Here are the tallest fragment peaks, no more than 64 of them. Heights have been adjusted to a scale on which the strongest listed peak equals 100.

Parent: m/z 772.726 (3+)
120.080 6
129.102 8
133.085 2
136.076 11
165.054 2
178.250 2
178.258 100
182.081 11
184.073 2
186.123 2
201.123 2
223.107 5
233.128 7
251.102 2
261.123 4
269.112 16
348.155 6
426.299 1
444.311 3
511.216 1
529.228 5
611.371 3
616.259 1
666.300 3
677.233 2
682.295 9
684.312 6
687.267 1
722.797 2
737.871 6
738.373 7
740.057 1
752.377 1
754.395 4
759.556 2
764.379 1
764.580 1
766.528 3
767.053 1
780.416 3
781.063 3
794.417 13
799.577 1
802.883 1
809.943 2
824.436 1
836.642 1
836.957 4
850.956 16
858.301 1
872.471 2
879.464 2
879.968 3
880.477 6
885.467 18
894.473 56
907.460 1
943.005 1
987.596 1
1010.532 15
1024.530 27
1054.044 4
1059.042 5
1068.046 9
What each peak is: 182.081 = y1+; 269.112 = y2+; 529.228 = y4+; 616.259 = y5+; 737.871 = b14++; 794.417 = b15++; 850.956 = b16++; 894.473 = b17++; 943.005 = b18++; 1024.530 = b19++; 1068.046 = b20++; 251.102 = y2-H2O+; 511.216 = y4-H2O+; 885.467 = b17-H2O++; 1059.042 = b20-H2O++; 767.053 = precursor-NH3+++; 201.123 = int LS; 233.128 = int PY-CO; 261.123 = int PY; 348.155 = int SPY; 136.076 = Y immonium; 738.373 = b14++ M+1
Potential peptides:
* TANDSGPRRYTIAALLSPYSY | 0.90
Mods: none
Molecular formula: C103H158N28O33
Bond coverage: 7 of 20
Taxon: Homo sapiens

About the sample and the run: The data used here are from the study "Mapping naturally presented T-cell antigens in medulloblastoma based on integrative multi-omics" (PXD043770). The sample originates from Homo sapiens. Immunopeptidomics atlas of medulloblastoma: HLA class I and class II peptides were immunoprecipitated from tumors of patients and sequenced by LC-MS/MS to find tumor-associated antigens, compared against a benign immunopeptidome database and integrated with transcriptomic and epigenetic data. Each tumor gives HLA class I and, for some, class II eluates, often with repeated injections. Experimental condition: material: brain tumor tissue; clinical group: medulloblastoma; extract: HLA class II immunoprecipitation (Tü39 and L243). Data were acquired on peptides that had not been treated with a protease. MS/MS on Orbitrap Fusion Lumos, fragmentation by HCD.